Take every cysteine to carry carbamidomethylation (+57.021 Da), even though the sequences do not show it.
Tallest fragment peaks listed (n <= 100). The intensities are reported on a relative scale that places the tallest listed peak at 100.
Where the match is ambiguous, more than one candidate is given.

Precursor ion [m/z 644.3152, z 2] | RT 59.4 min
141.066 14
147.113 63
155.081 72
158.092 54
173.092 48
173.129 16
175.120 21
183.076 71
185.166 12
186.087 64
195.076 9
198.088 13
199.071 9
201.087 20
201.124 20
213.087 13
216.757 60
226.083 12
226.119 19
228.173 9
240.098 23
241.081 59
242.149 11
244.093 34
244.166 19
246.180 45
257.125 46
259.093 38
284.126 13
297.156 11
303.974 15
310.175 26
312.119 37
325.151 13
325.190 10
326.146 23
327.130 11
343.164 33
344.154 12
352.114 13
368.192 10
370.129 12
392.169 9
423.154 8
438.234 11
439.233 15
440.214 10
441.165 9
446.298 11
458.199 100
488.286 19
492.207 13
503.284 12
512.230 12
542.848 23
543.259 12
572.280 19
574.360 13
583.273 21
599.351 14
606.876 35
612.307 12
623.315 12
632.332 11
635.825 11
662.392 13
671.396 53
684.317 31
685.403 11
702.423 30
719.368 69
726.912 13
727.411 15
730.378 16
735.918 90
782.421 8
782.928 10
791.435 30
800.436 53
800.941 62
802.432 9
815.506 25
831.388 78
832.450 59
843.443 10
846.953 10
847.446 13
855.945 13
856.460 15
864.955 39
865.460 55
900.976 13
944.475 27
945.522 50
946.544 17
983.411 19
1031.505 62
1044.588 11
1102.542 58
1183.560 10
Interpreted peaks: 147.113: y1 +K | 310.175: y2 +Y | 512.230: y4 +SD | 583.273: y5 +A | 684.317: y6 +T | 831.388: y7 +F | 944.475: y8 +L | 1031.505: y9 +S | 1102.542: y10 +A | 186.087: b2 +NA | 257.125: b3 +A | 344.154: b4 +S | 543.259: y10-17^2+ | 240.098: b3-17 | 326.146: b4-18 | 327.130: b4-17 | 439.233: b5-18 | 440.214: b5-17 | 158.092: a2
Matches:
* NAASLFTASDYK, 0.99
Mods: none
Monoisotopic mass: 1286.6143 Da
Mass error: +1.2 ppm
Cleavages seen: 9 of 11
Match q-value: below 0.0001
Taxon: Bos taurus
Precursor neutral mass: 1286.616 Da

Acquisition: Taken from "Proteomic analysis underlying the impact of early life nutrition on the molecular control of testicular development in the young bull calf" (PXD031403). Organism: Bos taurus. Sample conditions: material: testes parenchyma. enzyme=trypsin. Measured on Q Exactive (HCD).